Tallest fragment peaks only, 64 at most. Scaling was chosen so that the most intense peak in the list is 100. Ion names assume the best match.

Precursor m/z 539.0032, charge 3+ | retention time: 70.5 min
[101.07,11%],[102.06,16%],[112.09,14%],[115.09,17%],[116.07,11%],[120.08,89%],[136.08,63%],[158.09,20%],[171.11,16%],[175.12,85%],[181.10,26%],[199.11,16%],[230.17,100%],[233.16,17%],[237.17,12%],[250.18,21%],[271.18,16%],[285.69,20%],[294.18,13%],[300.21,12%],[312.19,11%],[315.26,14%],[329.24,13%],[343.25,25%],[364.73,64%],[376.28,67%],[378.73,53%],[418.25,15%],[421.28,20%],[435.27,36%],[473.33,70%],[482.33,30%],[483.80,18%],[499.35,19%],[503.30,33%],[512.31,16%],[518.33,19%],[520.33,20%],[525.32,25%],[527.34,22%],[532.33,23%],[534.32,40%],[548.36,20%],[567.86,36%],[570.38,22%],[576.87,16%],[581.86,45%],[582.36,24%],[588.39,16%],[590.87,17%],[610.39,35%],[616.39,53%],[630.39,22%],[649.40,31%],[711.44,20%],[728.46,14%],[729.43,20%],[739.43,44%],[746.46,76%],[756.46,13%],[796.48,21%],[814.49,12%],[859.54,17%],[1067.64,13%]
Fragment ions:
Imm-Q	101.07
Imm-E	102.06
Imm-R-NH3	112.09
Imm-F	120.08
y1-NH3	158.09
internal-PT-CO	171.11
y1	175.12
internal-PT-H2O	181.10
internal-PT	199.11
intact tag	230.17
b2^2+	250.18
y2-NH3	271.18
internal-LPT-H2O	294.18
internal-LPT	312.19
a1	315.26
b1	343.25
b4^2+	378.73
y3-NH3	418.25
y3	435.27
b2-NH3	482.33
b6^2+	483.80
b2	499.35
b7-H2O^2+	525.32
b7^2+	534.32
y4	548.36
b8-H2O^2+	581.86
b8-NH3^2+	582.36
b8^2+	590.87
b3-NH3	610.39
y5	649.40
y6-NH3	729.43
b4-NH3	739.43
y6	746.46
b4	756.46
y7	859.54
b7	1067.64
Likeliest peptide: (tmt)-LRQELPTLFLR
Conf.: firm, 99%
Lower-ranked matches: none
Calculated mass: 1613.9820 Da
Matched intensity: 59%
Backbone bonds with an ion: 8 of 10
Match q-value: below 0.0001
Protein's organism: Mus musculus

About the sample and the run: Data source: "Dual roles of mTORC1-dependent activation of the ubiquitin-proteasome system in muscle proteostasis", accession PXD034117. Material from Mus musculus was analysed. Recorded for this sample: material: skeletal muscle. Proteolysis was carried out with trypsin. Spectra from Q Exactive HF.